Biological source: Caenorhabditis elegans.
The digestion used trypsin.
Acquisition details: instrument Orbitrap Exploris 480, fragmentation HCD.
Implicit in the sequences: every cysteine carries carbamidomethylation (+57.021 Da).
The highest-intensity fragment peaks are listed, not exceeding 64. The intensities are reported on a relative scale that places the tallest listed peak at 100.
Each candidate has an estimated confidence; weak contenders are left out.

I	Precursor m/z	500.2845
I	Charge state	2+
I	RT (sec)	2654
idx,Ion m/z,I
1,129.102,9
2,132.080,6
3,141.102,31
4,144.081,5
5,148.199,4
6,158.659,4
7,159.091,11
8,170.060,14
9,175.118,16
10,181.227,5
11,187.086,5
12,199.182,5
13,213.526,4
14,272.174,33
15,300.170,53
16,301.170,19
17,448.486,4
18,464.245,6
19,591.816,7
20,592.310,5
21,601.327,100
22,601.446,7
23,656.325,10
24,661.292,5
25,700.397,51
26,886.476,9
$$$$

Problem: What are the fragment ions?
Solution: 175.118 -> y1 +R; 601.327 -> y5; 301.170 -> y5++; 700.397 -> y6 +V; 886.476 -> y7 +W; 300.170 -> b2 +IW; 272.174 -> a2; 159.091 -> Imm-W

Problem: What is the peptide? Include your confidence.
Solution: IWVPEISR
Posterior probability: 95%
Lower-ranked matches: none close

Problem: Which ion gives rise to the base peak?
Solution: The identity of the m/z 601.327 peak is y5: the last 5 residues (PEISR), charge 1+.

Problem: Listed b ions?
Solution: b2.

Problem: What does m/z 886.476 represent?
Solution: The peak at m/z 886.476 belongs to y7, i.e. the last 7 residues (WVPEISR), charge 1+.